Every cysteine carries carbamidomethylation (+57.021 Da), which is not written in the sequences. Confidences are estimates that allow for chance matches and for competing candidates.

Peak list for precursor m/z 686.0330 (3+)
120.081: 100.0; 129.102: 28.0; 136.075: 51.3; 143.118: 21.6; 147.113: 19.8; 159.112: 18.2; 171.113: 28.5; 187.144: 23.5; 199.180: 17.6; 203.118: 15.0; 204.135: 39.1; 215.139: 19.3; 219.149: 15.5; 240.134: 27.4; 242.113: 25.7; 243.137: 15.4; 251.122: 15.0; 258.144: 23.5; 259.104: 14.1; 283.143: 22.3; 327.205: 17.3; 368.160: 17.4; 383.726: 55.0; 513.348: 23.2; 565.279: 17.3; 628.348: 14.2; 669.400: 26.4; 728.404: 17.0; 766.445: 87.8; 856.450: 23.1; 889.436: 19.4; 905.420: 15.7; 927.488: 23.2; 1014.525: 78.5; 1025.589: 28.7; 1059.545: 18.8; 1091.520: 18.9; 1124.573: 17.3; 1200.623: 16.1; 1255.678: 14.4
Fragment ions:
y8+ 1025.59
y10+ 1255.68
y10++ 628.35
y12++ 728.40
b3+ 259.10
imm(Y) 136.08
Proposed sequence: SGNASALTVTEPIHYQLVR
How sure: 60%
Observed mass: 2055.077 Da

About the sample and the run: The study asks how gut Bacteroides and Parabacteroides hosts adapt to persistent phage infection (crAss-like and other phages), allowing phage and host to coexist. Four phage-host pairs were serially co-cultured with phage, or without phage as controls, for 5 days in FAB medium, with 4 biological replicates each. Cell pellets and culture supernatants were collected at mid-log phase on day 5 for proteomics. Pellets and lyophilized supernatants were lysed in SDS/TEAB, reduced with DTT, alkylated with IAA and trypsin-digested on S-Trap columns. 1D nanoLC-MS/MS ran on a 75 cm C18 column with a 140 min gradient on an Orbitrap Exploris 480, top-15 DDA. The peptides come from proteins digested with trypsin. Acquisition: HCD on Orbitrap Exploris 480.